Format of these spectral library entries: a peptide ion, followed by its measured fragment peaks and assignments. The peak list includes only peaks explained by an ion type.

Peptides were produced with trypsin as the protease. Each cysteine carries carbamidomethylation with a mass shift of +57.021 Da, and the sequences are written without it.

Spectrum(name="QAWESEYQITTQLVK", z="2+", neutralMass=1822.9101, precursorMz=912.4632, peak_list={129.102: (18, "y(1)-H2O"), 130.086: (13, "y(1)-NH3"), 136.075: (23, "imm(Y)"), 147.113: (25, "y(1)"), 159.091: (100, "imm(W)"), 172.108: (25, "a(2)"), 182.092: (65, "b(2)-H2O"), 200.103: (47, "b(2)"), 217.082: (14, "int ES"), 246.180: (21, "y(2)"), 316.127: (46, "int WE"), 359.268: (14, "y(3)"), 369.156: (45, "b(3)-NH3"), 386.179: (39, "b(3)"), 498.197: (45, "b(4)-NH3"), 588.372: (18, "y(5)"), 689.419: (84, "y(6)"), 802.501: (52, "y(7)"), 930.561: (23, "y(8)"), 1004.413: (13, "b(8)-H2O"), 1093.623: (63, "y(9)"), 1222.674: (19, "y(10)"), 1309.692: (80, "y(11)")})
Estimated confidence: 99%

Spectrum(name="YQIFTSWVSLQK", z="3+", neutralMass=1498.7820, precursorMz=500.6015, peak_list={120.081: (20, "imm(F)"), 129.102: (13, "y(1)-H2O"), 130.086: (4, "y(1)-NH3"), 136.076: (48, "imm(Y)"), 147.113: (9, "y(1)"), 159.092: (100, "imm(W)"), 173.129: (14, "int SL-CO"), 187.107: (4, "int VS"), 201.123: (6, "int SL"), 214.155: (4, "int QI-CO"), 231.113: (3, "int FT-H2O"), 233.165: (5, "int IF-CO"), 242.150: (9, "int QI"), 249.123: (1, "int FT"), 257.160: (14, "y(2)-H2O"), 258.142: (20, "y(2)-NH3"), 261.159: (3, "int IF"), 274.119: (7, "b(2)-H2O"), 275.103: (5, "b(2)-NH3"), 275.171: (17, "y(2)"), 286.155: (1, "int WV"), 292.129: (42, "b(2)"), 329.180: (5, "int SLQ"), 344.197: (3, "int IFT-H2O"), 362.205: (1, "int IFT"), 375.165: (2, "int TSW"), 388.255: (9, "y(3)"), 389.215: (1, "int QIF"), 405.213: (16, "b(3)"), 458.265: (2, "y(4)-NH3"), 474.237: (2, "int TSWV"), 475.288: (53, "y(4)"), 552.281: (2, "b(4)"), 574.356: (33, "y(5)"), 635.322: (2, "b(5)-H2O"), 722.346: (3, "b(6)-H2O"), 760.436: (8, "y(6)"), 847.470: (2, "y(7)")})
Estimated confidence: 99%

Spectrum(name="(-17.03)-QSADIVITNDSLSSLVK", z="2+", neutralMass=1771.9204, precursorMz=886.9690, peak_list={129.103: (4, "y(1)-H2O"), 130.086: (4, "y(1)-NH3"), 147.113: (7, "y(1)"), 252.100: (4, "b(3)-H2O"), 270.111: (5, "b(3)"), 357.140: (8, "a(4)"), 385.136: (100, "b(4)"), 446.298: (8, "y(4)"), 470.225: (76, "a(5)"), 498.218: (68, "b(5)"), 533.328: (15, "y(5)"), 597.290: (39, "b(6)"), 733.448: (5, "y(7)"), 962.515: (8, "y(9)"), 1063.571: (58, "y(10)"), 1176.642: (57, "y(11)"), 1275.707: (17, "y(12)"), 1276.725: (21, "y(12)+i")})
Estimated confidence: 99%